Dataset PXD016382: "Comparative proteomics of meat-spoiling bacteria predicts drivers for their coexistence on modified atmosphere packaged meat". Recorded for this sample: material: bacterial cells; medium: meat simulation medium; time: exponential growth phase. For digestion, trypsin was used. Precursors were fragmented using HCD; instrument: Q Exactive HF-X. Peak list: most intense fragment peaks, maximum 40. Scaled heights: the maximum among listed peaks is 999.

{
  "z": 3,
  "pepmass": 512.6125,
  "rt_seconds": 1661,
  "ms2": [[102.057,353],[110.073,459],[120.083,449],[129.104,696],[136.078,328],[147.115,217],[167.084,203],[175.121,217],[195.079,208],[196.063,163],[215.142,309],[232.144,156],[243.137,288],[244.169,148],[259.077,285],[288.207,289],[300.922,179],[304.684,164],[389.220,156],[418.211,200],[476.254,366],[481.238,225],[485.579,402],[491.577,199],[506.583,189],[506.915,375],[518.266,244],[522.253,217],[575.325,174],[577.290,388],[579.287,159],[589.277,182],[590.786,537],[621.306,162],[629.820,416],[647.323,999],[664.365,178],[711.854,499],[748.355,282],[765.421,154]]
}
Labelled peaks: 147.115 -> y1 +K, 389.220 -> y4 +GGQ, 476.254 -> y5 +S, 575.325 -> y6 +V, 518.266 -> y10++, 664.365 -> b5, 129.104 -> y1-H2O, 102.057 -> E immonium, 110.073 -> H immonium, 136.078 -> Y immonium
Potential peptides:
#1 ILHHYPAEVSGGQK | 99%
Chemical formula: C69H106N20O20; Mass error: +17.2 ppm; Matched intensity: 27%; Backbone bonds with an ion: 6 of 13; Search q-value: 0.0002; Source protein: ABC transporter ATP-binding protein (CKN69_11400, A0A2R8A104); Neutral mass: 1534.816 Da